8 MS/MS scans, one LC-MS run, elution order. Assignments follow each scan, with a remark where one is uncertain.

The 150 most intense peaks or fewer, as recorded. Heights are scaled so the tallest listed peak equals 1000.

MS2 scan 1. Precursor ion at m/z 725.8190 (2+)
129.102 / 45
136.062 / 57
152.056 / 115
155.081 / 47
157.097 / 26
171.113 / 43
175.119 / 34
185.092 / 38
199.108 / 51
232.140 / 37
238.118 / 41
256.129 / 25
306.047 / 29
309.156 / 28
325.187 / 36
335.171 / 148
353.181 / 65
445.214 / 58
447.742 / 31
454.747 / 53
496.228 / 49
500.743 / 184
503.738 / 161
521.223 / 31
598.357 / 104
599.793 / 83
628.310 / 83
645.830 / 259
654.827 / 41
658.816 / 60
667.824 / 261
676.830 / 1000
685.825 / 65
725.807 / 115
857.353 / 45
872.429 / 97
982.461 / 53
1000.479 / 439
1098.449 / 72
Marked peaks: 175.119 y_1 +R, 232.140 y_2 +G, 857.353 y_8, 1098.449 y_11 +PSG, 155.081 b_2 +PG, 353.181 b_4 +PT, 445.214 y_5-98, 1000.479 y_11-98, 500.743 y_11-98^2, 599.793 y_13-98^2, 628.310 y_14-98^2, 335.171 b_4-18, 325.187 a_4, 676.830 precursor-98^2, 129.102 internal VG-28, 157.097 internal VG, 171.113 internal PT-28, 185.092 internal PS, 199.108 internal PT, 238.118 internal GPT-18, 256.129 internal GPT
First choice: PGPTPSGTNVGS(+79.97)SGR - uncertain / PGPTPSGTNVGSS(+79.97)GR - uncertain

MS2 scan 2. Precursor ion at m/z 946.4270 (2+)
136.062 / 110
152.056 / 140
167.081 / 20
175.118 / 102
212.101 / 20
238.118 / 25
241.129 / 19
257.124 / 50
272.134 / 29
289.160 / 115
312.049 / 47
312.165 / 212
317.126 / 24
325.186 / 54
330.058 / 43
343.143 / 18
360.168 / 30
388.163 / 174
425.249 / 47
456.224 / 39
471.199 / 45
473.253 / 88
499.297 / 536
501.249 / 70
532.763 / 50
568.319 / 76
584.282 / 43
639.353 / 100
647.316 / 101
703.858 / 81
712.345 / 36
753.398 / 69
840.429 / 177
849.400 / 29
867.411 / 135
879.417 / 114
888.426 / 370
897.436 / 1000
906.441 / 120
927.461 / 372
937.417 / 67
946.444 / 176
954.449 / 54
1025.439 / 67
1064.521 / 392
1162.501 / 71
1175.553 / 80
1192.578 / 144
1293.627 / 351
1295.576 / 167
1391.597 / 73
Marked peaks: 175.118 y_1 +R, 289.160 y_2 +N, 499.297 y_4 +PI, 1025.439 y_9, 1162.501 y_10 +H, 1391.597 y_12 +TQ, 257.124 b_4, 388.163 b_5 +M, 501.249 b_6 +I, 867.411 b_9 +TQH, 954.449 b_10 +S, 272.134 y_2-17, 568.319 y_5-98, 639.353 y_6-98, 753.398 y_7-98, 840.429 y_8-98, 927.461 y_9-98, 1064.521 y_10-98, 532.763 y_10-98^2, 1192.578 y_11-98, 1293.627 y_12-98, 647.316 y_12-98^2, 703.858 y_13-98^2, 584.282 b_7-18, 712.345 b_8-18, 849.400 b_9-18, 1295.576 b_14-98, 360.168 a_5, 473.253 a_6, 897.436 precursor-98^2, 937.417 precursor-18^2, 317.126 internal GAGM, 325.186 internal PIN
First choice: AGAGMITQHSSNAS(+79.97)PINR - secure
Bonds covered: 9 of 17

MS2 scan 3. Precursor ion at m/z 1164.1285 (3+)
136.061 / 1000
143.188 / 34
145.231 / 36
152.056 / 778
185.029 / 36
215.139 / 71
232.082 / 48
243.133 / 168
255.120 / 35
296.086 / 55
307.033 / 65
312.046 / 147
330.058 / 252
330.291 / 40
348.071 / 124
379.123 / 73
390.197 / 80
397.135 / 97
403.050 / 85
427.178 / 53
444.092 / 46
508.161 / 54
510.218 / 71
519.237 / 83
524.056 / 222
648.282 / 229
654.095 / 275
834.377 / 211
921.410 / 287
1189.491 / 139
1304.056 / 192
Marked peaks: 390.197 y_3 +NEK, 519.237 y_4 +E, 648.282 y_5 +E, 834.377 y_7 +SV, 921.410 y_8 +S, 1189.491 y_22^2, 1304.056 y_24^2 +TQ, 243.133 b_2 +IE, 427.178 b_4-98, 215.139 a_2
First choice: IES(+79.97)DTEETQDTSVDHNETGNTGESSVEENEK - uncertain / IESDT(+79.97)EETQDTSVDHNETGNTGESSVEENEK - outside chance / IESDTEET(+79.97)QDTSVDHNETGNTGESSVEENEK - outside chance

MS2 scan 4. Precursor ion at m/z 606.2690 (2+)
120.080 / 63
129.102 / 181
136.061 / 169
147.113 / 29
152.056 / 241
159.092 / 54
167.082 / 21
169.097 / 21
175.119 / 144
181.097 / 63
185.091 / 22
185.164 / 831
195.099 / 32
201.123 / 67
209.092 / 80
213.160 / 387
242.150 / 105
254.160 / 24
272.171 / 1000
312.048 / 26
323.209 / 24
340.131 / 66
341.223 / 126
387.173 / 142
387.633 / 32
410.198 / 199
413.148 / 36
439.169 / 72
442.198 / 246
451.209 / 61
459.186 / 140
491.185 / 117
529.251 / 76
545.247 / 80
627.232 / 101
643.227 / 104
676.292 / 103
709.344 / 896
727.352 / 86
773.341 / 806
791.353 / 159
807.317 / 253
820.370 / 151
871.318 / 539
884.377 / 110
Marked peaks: 175.119 y_1 +R, 272.171 y_2 +P, 439.169 y_3 +S(+79.97), 643.227 y_5 +GM(+15.99), 387.633 y_6^2 +M, 871.318 y_7 +P, 213.160 b_2 +VI, 254.160 y_2-18, 545.247 y_5-98, 676.292 y_6-98, 773.341 y_7-98, 807.317 y_7-64, 387.173 y_7-98^2, 451.209 y_8-98^2, 491.185 y_8-18^2, 323.209 b_3-18, 185.164 a_2, 242.150 internal IQ
First choice: VIQPMGM(+15.99)S(+79.97)PR - uncertain / VIQPM(+15.99)GMS(+79.97)PR - uncertain

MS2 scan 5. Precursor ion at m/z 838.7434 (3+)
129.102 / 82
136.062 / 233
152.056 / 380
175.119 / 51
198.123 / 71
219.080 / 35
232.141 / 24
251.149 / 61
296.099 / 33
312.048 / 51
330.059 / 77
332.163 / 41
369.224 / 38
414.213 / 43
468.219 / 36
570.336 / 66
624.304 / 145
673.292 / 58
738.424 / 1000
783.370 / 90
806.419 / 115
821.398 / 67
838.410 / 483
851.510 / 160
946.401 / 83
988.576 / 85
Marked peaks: 175.119 y_1 +R, 232.141 y_2 +G, 570.336 y_6, 738.424 y_8 +PA, 851.510 y_9 +L, 988.576 y_10 +H, 296.099 b_2 +KS(+79.97), 198.123 b_2-98, 783.370 b_15-98^2, 251.149 internal HL
First choice: KS(+79.97)PTM(+15.99)EQAVQTASAHLPAPAAVGR - probable
Bonds covered: 7 of 23

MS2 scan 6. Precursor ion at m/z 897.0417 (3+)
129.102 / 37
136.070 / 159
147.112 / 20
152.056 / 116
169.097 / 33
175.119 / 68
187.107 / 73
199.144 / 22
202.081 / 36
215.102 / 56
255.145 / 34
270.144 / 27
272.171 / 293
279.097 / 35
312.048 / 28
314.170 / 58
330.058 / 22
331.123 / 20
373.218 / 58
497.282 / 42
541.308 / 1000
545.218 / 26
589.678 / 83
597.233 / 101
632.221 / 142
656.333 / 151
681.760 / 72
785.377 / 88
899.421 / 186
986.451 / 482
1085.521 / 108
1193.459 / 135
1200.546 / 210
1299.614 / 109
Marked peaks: 175.119 y_1 +R, 272.171 y_2 +P, 373.218 y_3 +T, 541.308 y_5 +PA, 656.333 y_6 +D, 785.377 y_7 +E, 899.421 y_8 +N, 986.451 y_9 +S, 1085.521 y_10 +V, 1200.546 y_11 +D, 1299.614 y_12 +V, 279.097 b_2 +YD, 589.678 b_10^2, 255.145 y_2-17, 1193.459 b_11-98, 597.233 b_11-98^2, 169.097 internal PA, 187.107 internal VS, 199.144 internal VV, 202.081 internal SN, 215.102 internal VD, 270.144 internal PAT, 314.170 internal VVD, 331.123 internal SNE
First choice: YDS(+79.97)DGDKSDDLVVDVSNEDPATPR - uncertain / YDSDGDKS(+79.97)DDLVVDVSNEDPATPR - uncertain

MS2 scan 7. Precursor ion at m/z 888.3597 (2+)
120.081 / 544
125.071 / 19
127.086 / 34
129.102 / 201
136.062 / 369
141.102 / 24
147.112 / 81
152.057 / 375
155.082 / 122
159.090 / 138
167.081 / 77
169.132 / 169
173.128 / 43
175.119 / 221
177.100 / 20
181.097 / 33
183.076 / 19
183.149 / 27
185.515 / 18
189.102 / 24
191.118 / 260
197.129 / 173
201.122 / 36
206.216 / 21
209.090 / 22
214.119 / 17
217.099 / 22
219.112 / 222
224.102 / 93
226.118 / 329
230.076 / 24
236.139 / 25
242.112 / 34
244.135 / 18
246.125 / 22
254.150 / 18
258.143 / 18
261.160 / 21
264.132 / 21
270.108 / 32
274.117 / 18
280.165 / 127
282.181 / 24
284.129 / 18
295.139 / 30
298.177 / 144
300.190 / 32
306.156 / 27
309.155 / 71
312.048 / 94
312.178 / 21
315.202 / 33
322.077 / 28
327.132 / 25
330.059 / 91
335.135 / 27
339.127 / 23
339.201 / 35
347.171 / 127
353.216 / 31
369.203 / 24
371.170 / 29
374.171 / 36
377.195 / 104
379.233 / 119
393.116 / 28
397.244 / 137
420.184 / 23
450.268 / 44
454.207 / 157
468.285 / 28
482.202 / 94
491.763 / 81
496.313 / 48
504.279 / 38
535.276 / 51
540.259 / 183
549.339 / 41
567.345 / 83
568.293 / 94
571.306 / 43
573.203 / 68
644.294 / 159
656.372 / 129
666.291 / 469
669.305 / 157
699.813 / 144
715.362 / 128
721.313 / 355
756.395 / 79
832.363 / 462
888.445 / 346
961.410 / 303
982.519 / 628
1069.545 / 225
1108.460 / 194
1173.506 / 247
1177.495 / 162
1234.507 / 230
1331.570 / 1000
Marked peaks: 175.119 y_1 +R, 306.156 y_2 +M, 377.195 y_3 +A, 540.259 y_4 +Y, 669.305 y_5 +E, 832.363 y_6 +Y, 961.410 y_7 +E, 219.112 b_2 +FA, 347.171 b_3 +Q, 1177.495 y_9-98, 1234.507 y_10-98, 1331.570 y_11-98, 666.291 y_11-98^2, 191.118 a_2, 127.086 internal PG-28, 155.082 internal PG, 226.118 internal QP, 322.077 internal PGS(+79.97), 120.081 immonium F
First choice: FAQPGS(+79.97)FEYEYAMR - secure
Bonds covered: 9 of 13

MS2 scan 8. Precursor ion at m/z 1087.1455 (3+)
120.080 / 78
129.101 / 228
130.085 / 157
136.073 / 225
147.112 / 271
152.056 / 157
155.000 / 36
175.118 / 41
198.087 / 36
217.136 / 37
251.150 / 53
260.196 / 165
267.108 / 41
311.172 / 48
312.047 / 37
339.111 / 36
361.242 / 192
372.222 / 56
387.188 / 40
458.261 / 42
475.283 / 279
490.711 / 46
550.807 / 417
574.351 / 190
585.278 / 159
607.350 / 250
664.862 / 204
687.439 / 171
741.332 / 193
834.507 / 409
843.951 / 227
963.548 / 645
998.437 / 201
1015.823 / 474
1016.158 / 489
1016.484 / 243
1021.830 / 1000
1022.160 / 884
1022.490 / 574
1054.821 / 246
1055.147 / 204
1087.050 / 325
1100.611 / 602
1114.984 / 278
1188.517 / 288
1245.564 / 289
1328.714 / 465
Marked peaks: 147.112 y_1 +K, 260.196 y_2 +L, 361.242 y_3 +T, 475.283 y_4 +N, 574.351 y_5 +V, 687.439 y_6 +L, 834.507 y_7 +F, 963.548 y_8 +E, 1100.611 y_9 +H, 550.807 y_9^2, 607.350 y_10^2 +L, 1328.714 y_11 +D, 664.862 y_11^2, 843.951 y_15^2, 1245.564 y_21^2, 129.101 y_1-18, 130.085 y_1-17, 458.261 y_4-17, 585.278 b_5-98, 217.136 a_2, 251.150 internal LH, 267.108 internal HE, 387.188 internal TGID, 120.080 immonium F, 136.073 immonium Y
First choice: MLS(+79.97)RDSSQEY(+79.97)TDSTGIDLHEFLVNTLK - outside chance / MLS(+79.97)RDSS(+79.97)QEYTDSTGIDLHEFLVNTLK - outside chance / MLS(+79.97)RDS(+79.97)SQEYTDSTGIDLHEFLVNTLK - outside chance / MLS(+79.97)RDSSQEYT(+79.97)DSTGIDLHEFLVNTLK - outside chance

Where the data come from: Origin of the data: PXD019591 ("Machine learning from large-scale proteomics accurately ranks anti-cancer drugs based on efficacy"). Sample species: Homo sapiens. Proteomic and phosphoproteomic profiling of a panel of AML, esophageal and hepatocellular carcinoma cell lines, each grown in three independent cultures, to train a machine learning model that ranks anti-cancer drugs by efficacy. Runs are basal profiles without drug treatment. Recorded for this sample: material: cancer cell line. The digesting enzyme was trypsin. The instrument was Q Exactive Plus.